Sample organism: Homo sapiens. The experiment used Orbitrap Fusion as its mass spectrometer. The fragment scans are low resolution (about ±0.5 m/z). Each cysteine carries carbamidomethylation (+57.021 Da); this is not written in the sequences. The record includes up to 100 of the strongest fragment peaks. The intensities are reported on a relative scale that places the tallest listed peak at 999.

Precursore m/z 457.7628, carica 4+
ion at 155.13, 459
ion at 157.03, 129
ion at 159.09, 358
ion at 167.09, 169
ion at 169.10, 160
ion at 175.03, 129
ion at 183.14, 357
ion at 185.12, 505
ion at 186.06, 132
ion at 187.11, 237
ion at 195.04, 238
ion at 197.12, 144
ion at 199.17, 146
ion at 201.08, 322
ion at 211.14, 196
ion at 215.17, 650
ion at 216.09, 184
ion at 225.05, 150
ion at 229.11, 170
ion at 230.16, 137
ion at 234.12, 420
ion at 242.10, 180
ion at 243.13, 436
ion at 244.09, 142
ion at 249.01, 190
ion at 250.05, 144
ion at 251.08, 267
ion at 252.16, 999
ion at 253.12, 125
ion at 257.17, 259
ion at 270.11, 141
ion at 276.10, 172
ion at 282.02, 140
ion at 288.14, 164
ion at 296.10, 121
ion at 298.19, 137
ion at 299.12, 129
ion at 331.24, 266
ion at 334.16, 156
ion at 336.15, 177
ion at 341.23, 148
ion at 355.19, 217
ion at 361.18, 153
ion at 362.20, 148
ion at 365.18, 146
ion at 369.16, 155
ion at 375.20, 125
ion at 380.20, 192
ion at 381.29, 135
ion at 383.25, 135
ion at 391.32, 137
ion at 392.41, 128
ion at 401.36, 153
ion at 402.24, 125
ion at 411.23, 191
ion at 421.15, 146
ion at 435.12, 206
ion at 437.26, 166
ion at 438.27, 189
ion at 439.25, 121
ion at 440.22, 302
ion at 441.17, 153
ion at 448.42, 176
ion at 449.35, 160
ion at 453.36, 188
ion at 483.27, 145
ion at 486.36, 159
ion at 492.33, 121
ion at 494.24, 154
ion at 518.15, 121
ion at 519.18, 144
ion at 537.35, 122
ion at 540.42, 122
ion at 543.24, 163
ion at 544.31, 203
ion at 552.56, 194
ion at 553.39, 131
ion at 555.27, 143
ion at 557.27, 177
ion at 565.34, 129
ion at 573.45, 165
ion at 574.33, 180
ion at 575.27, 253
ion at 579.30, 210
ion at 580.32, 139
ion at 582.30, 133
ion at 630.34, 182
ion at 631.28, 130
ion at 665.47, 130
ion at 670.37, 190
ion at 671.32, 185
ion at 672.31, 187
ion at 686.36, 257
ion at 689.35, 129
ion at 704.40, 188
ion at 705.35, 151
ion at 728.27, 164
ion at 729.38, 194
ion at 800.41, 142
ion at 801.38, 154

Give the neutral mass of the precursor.
1827.022 Da, i.e. (m/z − 1.00728) × 4.

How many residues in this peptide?
16 residues long.

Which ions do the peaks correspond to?
* 155.13 = y1 +K[Label:13C(6)15N(2)]
* 252.16 = y2 +P
* 438.27 = y4 +SV
* 575.27 = y5 +H
* 704.40 = y6 +E
* 243.13 = b2 +IE
* 234.12 = y2-H2O
* 215.17 = a2
* 686.36 = b6 or y6-H2O

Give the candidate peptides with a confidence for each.
IELHGK[Label:13C(6)15N(2)]PIEVEHSVPK[Label:13C(6)15N(2)] - 99%

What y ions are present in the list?
y1, y2, y4, y5 and y6.

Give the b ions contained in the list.
b2.

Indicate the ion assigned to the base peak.
That's y2 at m/z 252.16, in other words the last 2 residues (PK), charge 1+.

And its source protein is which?
Insulin-like growth factor 2 mRNA-binding protein 3 (IGF2BP3, O00425), residues 61 to 76.